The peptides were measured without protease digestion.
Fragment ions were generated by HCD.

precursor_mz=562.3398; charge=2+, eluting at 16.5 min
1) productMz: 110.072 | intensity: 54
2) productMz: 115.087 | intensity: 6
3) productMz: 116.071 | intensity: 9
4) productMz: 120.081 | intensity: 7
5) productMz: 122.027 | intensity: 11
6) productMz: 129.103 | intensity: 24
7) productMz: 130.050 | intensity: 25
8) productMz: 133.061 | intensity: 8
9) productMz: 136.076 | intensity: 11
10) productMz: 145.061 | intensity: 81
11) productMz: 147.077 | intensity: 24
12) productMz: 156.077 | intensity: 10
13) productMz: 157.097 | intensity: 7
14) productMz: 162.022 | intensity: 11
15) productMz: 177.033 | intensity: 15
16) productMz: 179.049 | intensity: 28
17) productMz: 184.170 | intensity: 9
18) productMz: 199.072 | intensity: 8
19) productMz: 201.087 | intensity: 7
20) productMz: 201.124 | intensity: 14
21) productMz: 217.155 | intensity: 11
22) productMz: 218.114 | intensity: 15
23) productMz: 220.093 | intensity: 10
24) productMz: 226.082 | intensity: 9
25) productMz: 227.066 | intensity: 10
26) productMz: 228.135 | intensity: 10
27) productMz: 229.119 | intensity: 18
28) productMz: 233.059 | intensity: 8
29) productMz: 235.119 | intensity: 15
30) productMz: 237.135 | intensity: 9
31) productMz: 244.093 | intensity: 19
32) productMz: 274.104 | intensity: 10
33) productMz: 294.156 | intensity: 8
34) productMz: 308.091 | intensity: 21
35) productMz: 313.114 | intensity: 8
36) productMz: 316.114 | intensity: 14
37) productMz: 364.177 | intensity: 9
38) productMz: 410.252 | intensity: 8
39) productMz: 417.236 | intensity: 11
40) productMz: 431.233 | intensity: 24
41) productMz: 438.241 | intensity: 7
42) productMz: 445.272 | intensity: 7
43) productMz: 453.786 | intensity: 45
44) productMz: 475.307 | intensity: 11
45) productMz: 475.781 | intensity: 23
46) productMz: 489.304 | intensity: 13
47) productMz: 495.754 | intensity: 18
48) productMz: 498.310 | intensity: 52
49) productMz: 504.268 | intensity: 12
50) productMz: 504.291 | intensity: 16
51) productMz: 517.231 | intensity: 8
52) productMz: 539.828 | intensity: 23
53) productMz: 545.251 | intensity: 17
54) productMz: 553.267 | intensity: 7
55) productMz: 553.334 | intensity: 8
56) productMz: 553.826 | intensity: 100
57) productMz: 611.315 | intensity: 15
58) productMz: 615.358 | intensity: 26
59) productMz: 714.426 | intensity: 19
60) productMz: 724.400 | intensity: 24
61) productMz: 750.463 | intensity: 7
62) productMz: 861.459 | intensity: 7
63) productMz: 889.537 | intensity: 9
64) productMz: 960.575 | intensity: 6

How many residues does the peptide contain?
It contains 11 residues.

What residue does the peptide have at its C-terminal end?
That is glutamine (Q).

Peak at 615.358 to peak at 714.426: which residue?
The step is 99.068; valine (V) has residue mass 99.068 and matches it.

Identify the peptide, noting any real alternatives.
VGPRVGLARAQ - almost certain, 99%

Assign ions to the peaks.
precursor-NH3(2+): 553.83
b(9)(2+): 453.79
y(6): 615.36
y(1)-NH3: 130.05
y(1): 147.08
a(2): 129.10
y(9)-NH3(2+): 475.78
y(7): 714.43
y(10)-NH3(2+): 504.29
y(2): 218.11
b(10)(2+): 489.30
b(9)-NH3: 889.54
b(4): 410.25
precursor-H2O(2+): 553.33
b(9)-NH3(2+): 445.27
b(8): 750.46
y(2)-NH3: 201.09
b(2): 157.10
b(10)-NH3: 960.58

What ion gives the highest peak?
Ion precursor-NH3(2+) is the peak at m/z 553.826: the whole peptide after loss of ammonia.

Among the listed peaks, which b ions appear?
b2, b4, b8, b9 and b10.